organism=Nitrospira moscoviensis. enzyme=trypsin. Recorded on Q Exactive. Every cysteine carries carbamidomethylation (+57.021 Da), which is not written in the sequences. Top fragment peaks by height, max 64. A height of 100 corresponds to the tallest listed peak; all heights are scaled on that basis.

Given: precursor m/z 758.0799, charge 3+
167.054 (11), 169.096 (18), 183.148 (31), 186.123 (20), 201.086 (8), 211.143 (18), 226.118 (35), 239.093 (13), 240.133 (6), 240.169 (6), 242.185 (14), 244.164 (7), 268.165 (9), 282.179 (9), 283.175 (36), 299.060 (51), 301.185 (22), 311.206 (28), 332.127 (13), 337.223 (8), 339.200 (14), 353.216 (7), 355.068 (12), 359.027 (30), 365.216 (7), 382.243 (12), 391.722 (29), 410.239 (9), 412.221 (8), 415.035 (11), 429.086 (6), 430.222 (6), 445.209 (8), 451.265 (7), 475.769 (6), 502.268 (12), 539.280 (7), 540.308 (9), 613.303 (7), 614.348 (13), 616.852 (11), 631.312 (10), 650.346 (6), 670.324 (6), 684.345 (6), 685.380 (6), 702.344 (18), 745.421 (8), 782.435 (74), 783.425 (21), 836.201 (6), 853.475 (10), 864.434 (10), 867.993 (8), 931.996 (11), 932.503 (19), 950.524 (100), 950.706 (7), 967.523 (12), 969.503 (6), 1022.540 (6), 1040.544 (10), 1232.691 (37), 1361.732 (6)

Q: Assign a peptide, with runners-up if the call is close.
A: AGPLAEMLKEPGKPAPAALEGPK 99%

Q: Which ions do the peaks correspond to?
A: 169.096 is internal PA, 183.148 is internal PL-CO, 186.123 is internal GK, 201.086 is internal AE, 211.143 is internal PL, 226.118 is b3, 240.133 is internal APA, 242.185 is internal LK, 244.164 is y2, 268.165 is internal GPL, 282.179 is internal PLA, 283.175 is y3-H2O, 301.185 is y3, 311.206 is a4, 332.127 is internal AEM, 339.200 is b4, 353.216 is internal PAAL, 382.243 is a5, 391.722 is y8^2, 410.239 is b5, 412.221 is y4-H2O, 430.222 is y4, 445.209 is internal LAEM, 451.265 is internal PGKPA, 475.769 is y10^2, 502.268 is internal EMLK, 539.280 is b6, 614.348 is y6, 616.852 is y13^2, 670.324 is b7, 685.380 is y7, 745.421 is y15^2, 782.435 is y8, 853.475 is y9, 931.996 is y18^2, 932.503 is y10-H2O, 950.524 is y10, 967.523 is y19^2, 1022.540 is b10-H2O, 1040.544 is b10, 1232.691 is y13, 1361.732 is y14

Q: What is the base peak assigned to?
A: m/z 950.524 is assigned as y10, that is, the last 10 residues (PAPAALEGPK), charge 1+.

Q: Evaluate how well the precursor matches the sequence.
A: The mass error is -5.2 ppm, as the calculated m/z is 758.0838.

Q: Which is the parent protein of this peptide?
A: FlgO domain-containing protein (NITMOv2_1088, A0A0K2G9I6), residues 163 to 185.

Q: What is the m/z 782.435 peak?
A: The annotation at m/z 782.435 is y8, which stands for the last 8 residues (PAALEGPK), charge 1+.